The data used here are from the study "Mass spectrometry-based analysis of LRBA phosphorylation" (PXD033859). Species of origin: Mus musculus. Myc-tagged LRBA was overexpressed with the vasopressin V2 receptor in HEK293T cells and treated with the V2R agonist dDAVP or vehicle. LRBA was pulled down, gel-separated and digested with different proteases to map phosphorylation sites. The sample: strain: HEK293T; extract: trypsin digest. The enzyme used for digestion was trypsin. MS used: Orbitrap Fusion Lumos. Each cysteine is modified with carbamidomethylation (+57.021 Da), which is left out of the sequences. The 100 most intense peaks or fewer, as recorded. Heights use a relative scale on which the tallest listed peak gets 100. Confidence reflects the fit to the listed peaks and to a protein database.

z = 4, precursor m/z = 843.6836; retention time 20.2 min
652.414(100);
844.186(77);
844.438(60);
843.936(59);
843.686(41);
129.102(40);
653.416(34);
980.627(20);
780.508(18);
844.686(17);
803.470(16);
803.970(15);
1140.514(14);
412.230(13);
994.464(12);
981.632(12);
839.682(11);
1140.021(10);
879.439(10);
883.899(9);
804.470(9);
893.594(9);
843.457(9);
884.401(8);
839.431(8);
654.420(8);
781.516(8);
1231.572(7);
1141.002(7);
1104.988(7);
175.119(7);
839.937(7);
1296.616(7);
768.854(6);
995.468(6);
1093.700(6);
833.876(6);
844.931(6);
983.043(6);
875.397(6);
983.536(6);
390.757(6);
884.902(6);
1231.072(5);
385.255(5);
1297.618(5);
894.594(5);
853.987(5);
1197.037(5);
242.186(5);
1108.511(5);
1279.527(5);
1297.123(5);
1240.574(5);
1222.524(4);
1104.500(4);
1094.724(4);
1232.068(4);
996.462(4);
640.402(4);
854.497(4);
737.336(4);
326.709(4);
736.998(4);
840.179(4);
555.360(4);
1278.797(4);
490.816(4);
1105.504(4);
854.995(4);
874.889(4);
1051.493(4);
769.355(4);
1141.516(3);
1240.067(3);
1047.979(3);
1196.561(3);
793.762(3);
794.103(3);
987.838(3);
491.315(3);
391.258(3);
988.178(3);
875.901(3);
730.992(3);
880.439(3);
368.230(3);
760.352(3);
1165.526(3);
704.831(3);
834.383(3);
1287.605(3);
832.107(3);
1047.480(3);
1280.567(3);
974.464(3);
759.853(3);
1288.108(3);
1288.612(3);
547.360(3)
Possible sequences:
#1 APSRPPTGDDGGGGGKEETPTEGGALSLKPGLPIR - 99%
Modifications: none | Calculated monoisotopic mass: 3370.7117 Da | Precursor mass error: -1.9 ppm | Share of listed intensity explained: 83% | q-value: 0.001 | Order taken from the database: A1-R4, P5-D9, G15-K16, P20-E22, G31-L32, P33-I34
Peak assignments: 175.119 y1; 242.186 int(LK); 326.709 y6^2+; 368.230 y3-NH3; 385.255 y3; 390.757 y7^2+; 391.258 y7^2+ iso1; 412.230 b4; 490.816 y9^2+; 491.315 y9^2+ iso1; 547.360 y10^2+; 555.360 y5; 652.414 y6; 653.416 y6 iso1; 654.420 y6 iso2; 759.853 b17-H2O^2+; 760.352 b25^3+; 768.854 b17^2+; 769.355 b17^2+ iso1; 780.508 y7; 781.516 y7 iso1; 803.470 y16^2+; 803.970 y16^2+ iso1; 804.470 y16^2+ iso2; 839.431 prec-NH3^4+; 839.682 prec-NH3^4+ iso1; 839.937 prec-NH3^4+ iso2; 843.686 prec^4+; 843.936 prec^4+ iso1; 844.186 prec^4+ iso2; 844.438 prec^4+ iso3; 853.987 y17^2+; 874.889 b19-H2O^2+; 875.397 b19-NH3^2+; 875.901 b19-NH3^2+ iso1; 879.439 b9; 880.439 b9 iso1; 883.899 b19^2+; 884.401 b19^2+ iso1; 884.902 b19^2+ iso2; 893.594 y8; 894.594 y8 iso1; 980.627 y9; 981.632 y9 iso1; 983.043 y19^2+; 983.536 y19^2+ iso1; 994.464 b10; 995.468 b10 iso1; 996.462 b10 iso2; 1047.480 b22^2+; 1047.979 b22^2+ iso1; 1051.493 b11; 1093.700 y10; 1104.500 b24^2+; 1108.511 b12; 1140.021 b25^2+; 1140.514 b25^2+ iso1; 1165.526 b13; 1196.561 b26^2+; 1222.524 b14; 1231.072 b27-H2O^2+; 1231.572 b27-H2O^2+ iso1; 1232.068 b27-H2O^2+ iso2; 1240.067 b27^2+; 1240.574 b27^2+ iso1; 1278.797 y13; 1287.605 b28-H2O^2+; 1288.108 b28-H2O^2+ iso1; 1288.612 b28-H2O^2+ iso2; 1296.616 b28^2+; 1297.123 b28^2+ iso1; 1297.618 b28^2+ iso2